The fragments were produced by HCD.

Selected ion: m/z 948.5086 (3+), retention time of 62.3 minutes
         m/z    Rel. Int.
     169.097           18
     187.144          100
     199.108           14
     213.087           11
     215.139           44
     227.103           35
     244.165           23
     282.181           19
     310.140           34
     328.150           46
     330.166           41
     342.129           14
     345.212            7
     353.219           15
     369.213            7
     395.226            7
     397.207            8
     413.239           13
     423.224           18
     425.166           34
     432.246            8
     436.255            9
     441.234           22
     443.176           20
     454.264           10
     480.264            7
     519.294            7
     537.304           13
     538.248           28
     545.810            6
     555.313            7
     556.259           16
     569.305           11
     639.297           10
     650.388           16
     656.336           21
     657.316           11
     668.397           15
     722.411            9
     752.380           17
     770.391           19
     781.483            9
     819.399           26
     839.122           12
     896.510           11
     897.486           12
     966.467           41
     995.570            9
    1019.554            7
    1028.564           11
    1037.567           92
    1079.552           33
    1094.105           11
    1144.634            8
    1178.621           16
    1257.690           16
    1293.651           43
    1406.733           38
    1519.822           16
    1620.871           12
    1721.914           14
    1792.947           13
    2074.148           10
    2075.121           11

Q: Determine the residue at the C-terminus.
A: Lysine [K].

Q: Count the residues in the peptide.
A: It has 26 residues.

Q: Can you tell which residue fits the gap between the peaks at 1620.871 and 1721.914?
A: The gap is 101.043, which matches threonine (T), residue mass 101.048.

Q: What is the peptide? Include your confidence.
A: TLDPETLPAIATTLIDVLFYSHSTPK - firm

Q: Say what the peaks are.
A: internal PA = 169.097, a2 = 187.144, internal TP = 199.108, internal DP = 213.087, b2 = 215.139, internal PE = 227.103, y2 = 244.165, internal LPA = 282.181, internal PET-H2O = 310.140, internal PET = 328.150, b3 = 330.166, internal DPE = 342.129, y3 = 345.212, internal PAIA = 353.219, y4 = 432.246, internal PETL = 441.234, internal DPET = 443.176, internal PAIAT = 454.264, b5-H2O = 538.248, internal PAIATT = 555.313, b5 = 556.259, y5 = 569.305, b6-H2O = 639.297, y6 = 656.336, b6 = 657.316, b7-H2O = 752.380, b7 = 770.391, y7 = 819.399, y8 = 966.467, y19-H2O²⁺ = 1028.564, y19²⁺ = 1037.567, y9 = 1079.552, y20²⁺ = 1094.105, y21²⁺ = 1144.634, y10 = 1178.621, y23²⁺ = 1257.690, y11 = 1293.651, y12 = 1406.733, y13 = 1519.822, y14 = 1620.871, y15 = 1721.914, y16 = 1792.947

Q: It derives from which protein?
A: Cytosolic arginine sensor for mTORC1 subunit 1 (CASTOR1, Q8WTX7), residues 188 to 213.

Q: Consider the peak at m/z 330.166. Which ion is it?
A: The peak at m/z 330.166 comes from b3, that is, the first 3 residues (TLD), charge 1+.

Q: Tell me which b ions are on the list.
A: b2, b3, b5, b6 and b7.

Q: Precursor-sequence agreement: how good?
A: The computed m/z is 948.5074; the error is therefore +1.2 ppm.